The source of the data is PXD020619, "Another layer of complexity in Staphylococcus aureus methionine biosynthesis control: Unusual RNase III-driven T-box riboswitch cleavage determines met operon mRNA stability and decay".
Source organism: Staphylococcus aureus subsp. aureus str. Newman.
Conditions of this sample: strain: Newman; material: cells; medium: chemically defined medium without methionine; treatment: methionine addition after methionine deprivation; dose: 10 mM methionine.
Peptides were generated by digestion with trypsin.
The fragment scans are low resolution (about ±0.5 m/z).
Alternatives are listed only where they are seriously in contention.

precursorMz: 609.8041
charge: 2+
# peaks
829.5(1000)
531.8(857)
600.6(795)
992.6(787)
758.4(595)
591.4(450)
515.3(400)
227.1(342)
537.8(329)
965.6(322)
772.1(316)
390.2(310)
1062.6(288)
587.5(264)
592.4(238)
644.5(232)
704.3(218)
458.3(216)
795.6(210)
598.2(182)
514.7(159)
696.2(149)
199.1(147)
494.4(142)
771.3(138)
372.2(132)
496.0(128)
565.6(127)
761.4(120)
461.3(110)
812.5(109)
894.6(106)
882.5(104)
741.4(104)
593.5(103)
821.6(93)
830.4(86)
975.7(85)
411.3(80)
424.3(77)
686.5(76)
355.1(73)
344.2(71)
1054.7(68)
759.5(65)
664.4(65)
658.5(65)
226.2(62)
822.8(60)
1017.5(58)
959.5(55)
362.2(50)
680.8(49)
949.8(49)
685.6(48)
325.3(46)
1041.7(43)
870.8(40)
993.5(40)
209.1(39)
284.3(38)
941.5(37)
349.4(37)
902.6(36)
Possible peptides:
1. [+26.0157]-EAYANEGPTLK (0.70)
Observed mass: 1217.594 Da
What each peak is: 458.3 = y4, 515.3 = y5, 644.5 = y6, 758.4 = y7, 829.5 = y8, 992.6 = y9, 227.1 = b2, 390.2 = b3, 461.3 = b4, 704.3 = b6, 761.4 = b7, 959.5 = b9, 344.2 = y3-NH3, 741.4 = y7-NH3, 812.5 = y8-NH3, 209.1 = b2-H2O, 372.2 = b3-H2O, 941.5 = b9-H2O, 199.1 = a2, 362.2 = a3, 600.6 = precursor-H2O++, 759.5 = y7 iso1, 830.4 = y8 iso1, 993.5 = y9 iso1